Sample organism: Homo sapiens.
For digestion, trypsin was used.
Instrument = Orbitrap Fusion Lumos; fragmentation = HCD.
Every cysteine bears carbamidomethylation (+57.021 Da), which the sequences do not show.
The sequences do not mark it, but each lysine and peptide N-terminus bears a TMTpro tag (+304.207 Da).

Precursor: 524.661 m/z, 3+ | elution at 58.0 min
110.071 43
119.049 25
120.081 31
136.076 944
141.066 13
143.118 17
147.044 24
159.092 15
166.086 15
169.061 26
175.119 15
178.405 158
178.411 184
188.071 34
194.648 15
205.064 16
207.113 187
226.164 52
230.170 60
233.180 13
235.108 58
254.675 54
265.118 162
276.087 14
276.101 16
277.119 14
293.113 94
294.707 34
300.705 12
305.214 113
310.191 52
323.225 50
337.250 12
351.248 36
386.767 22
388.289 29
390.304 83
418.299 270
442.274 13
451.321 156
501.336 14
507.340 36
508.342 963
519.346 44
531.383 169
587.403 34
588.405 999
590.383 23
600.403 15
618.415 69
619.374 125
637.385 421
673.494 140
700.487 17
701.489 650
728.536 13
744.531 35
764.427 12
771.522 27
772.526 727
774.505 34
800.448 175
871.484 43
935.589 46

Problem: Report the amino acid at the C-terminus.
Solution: K = lysine.

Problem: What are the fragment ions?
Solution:
y1 +K	451.32
y1++	226.16
y2 +G	508.34
y2++	254.68
y3 +E	637.39
y4 +Y	800.45
y5 +A	871.48
b1 +L	418.30
b2 +I	531.38
b3 +G	588.41
b4 +I	701.49
b5 +A	772.53
b6 +Y	935.59
y3-H2O	619.37
y3-H2O++	310.19
a1	390.30
a4	673.49
a5	744.53
internal-AY-CO	207.11
internal-AY	235.11
internal-YE-CO	265.12
internal-YE	293.11
imm(Y)	136.08
tag ion	305.21

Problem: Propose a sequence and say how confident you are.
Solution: LIGIAYEGK [secure]

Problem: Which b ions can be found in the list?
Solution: b1, b2, b3, b4, b5 and b6.

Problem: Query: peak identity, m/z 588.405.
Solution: The signal at m/z 588.405 corresponds to b3, namely the first 3 residues (LIG), charge 1+.

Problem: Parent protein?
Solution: 3'(2'),5'-bisphosphate nucleotidase 1 (BPNT1, O95861), residues 136 to 144.

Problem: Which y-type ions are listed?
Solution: y1, y2, y3, y4 and y5.